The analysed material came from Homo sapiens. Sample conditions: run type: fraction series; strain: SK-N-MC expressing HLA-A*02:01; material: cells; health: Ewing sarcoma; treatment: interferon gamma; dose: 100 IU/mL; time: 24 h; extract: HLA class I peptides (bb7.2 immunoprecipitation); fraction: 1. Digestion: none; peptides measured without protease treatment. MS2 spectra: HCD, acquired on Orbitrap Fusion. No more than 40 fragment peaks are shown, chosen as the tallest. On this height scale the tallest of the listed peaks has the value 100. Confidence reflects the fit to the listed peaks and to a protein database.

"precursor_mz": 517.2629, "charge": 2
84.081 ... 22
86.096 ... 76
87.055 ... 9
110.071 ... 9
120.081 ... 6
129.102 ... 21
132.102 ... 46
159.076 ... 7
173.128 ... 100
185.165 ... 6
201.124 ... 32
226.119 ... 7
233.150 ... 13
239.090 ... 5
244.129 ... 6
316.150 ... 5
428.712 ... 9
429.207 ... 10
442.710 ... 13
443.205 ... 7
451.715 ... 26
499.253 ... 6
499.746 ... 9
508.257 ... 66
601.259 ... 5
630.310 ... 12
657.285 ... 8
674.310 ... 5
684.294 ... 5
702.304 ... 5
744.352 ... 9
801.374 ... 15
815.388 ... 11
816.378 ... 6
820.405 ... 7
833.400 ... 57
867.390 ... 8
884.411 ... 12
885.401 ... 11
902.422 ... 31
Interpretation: SLDKGENGTL
Probability: 99%
Modifications: none
Chemical formula: C42H72N12O18
Theoretical neutral mass: 1032.5088 Da
Error: +2.4 ppm
Matched intensity: 83%
Cleavages seen: 6 of 9
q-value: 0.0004
Neutral mass: 1032.511 Da
Fragment matches: 84.081 (imm. K-NH3), 86.096 (imm. L/I), 87.055 (imm. N), 132.102 (y1), 159.076 (int GT), 173.128 (a2), 201.124 (b2), 233.150 (y2), 244.129 (int DK), 316.150 (b3), 429.207 (int KGEN), 442.710 (b9-H2O++), 443.205 (b9-NH3++), 451.715 (b9++), 508.257 (parent-H2O++), 630.310 (b6), 744.352 (b7), 801.374 (b8), 815.388 (y8-H2O), 816.378 (y8-NH3), 833.400 (y8), 884.411 (b9-H2O), 885.401 (b9-NH3), 902.422 (b9)